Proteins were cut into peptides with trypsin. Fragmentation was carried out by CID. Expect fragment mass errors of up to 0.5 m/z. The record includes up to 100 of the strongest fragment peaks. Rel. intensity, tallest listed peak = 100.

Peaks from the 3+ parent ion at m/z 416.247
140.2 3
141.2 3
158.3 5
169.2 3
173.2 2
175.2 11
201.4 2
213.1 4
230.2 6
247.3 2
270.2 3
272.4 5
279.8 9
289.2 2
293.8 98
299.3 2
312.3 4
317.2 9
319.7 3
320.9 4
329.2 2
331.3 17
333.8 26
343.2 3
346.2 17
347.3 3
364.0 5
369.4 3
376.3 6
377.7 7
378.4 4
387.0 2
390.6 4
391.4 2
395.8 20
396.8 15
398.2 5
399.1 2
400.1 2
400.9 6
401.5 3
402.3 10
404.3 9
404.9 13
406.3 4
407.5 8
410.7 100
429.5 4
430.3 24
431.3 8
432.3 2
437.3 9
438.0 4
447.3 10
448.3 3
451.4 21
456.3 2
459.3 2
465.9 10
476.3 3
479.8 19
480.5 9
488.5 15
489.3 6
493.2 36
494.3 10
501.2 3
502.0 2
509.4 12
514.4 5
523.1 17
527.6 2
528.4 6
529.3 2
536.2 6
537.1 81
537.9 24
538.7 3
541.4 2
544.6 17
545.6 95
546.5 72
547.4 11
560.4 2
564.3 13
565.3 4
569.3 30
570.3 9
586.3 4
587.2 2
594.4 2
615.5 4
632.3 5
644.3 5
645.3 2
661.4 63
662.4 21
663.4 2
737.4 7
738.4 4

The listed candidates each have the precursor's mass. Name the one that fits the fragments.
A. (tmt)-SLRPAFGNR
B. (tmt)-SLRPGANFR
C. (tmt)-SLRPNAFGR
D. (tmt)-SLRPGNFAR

The answer is (tmt)-SLRPAFGNR, option A. Matched fragment ions of the b and y series: 18 for A, 11 for B, 11 for C and 11 for D.

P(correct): 0.99
Annotated peaks: 293.8 [b3^2+], 537.1 [b8^2+], 661.4 [y6], 493.2 [y4], 569.3 [b3-17], 430.3 [b2], 662.4 [y6 13C], 451.4 [b6^2+], 479.8 [b7^2+], 331.3 [y6^2+], 346.2 [y3], 564.3 [y5], 175.2 [y1], 402.3 [a2], 465.9 [y8^2+], 494.3 [y4 13C], 317.2 [b1], 570.3 [b3-17 13C], 431.3 [b2 13C], 565.3 [y5 13C], 586.3 [b3]